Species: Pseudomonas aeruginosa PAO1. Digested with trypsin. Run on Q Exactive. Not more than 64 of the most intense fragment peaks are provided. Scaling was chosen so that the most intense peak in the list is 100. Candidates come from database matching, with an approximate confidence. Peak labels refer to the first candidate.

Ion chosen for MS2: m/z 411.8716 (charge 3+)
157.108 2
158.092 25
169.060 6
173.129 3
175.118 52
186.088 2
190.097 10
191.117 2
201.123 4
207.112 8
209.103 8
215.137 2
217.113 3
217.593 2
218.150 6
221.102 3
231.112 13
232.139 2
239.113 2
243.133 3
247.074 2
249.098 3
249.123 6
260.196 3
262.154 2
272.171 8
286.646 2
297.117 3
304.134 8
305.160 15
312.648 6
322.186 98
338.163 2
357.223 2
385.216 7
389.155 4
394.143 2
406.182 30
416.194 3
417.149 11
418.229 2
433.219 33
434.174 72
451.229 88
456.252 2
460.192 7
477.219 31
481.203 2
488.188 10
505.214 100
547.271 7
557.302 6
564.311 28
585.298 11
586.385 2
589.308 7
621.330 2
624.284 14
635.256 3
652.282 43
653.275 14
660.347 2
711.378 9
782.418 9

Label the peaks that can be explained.
175.118 y1 +R, 322.186 y2 +F, 451.229 y3 +E, 564.311 y4 +I, 711.378 y5 +F, 782.418 y6 +A, 157.108 y1-H2O, 158.092 y1-NH3, 305.160 y2-NH3, 433.219 y3-H2O, 217.113 y3-H2O++, 169.060 b2-H2O, 297.117 b3-H2O, 434.174 b4-H2O, 217.593 b4-H2O++, 505.214 b5-H2O, 652.282 b6-H2O, 186.088 int(GQ), 209.103 int(HA), 215.137 int(IE-CO), 243.133 int(IE)

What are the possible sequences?
EGQHAFIEFR - very strong, 99%

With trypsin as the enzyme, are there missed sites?
Count: 0.